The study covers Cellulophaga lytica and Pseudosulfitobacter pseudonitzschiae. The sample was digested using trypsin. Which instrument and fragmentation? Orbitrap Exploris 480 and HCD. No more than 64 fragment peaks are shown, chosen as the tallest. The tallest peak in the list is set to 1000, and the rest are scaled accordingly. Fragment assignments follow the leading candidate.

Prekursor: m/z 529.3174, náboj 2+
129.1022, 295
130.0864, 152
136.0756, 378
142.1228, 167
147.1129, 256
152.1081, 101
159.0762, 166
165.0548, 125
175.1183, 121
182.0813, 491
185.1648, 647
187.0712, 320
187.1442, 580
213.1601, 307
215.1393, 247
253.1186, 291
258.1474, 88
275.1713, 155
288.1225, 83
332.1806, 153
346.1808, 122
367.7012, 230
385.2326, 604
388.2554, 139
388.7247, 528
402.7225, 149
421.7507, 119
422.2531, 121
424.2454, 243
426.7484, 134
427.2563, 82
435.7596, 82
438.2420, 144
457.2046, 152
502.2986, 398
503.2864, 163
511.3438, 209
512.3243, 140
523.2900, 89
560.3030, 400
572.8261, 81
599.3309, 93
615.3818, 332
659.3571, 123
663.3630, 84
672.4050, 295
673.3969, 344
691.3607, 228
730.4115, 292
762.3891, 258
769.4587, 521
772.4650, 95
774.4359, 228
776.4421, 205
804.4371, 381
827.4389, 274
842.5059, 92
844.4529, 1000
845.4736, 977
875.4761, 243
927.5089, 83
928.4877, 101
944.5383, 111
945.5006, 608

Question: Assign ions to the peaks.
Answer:
  147.1129 y1 +K
  503.2864 y5
  560.3030 y6 +G
  774.4359 y8 +TL
  845.4736 y9 +A
  944.5383 y10 +V
  213.1601 b2 +IV
  129.1022 y1-H2O
  130.0864 y1-NH3
  927.5089 y10-NH3
  185.1648 a2

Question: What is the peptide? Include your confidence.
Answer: IVATLGPATSK (very strong)
Apparently also in the isolation window: LTNDLNIQK/2 at m/z 529.80, with b2 215.1393, y2 275.1713, y3 388.2554, y4 502.2986, y5 615.3818, y6 730.4115, y7 844.4529, y8 945.5006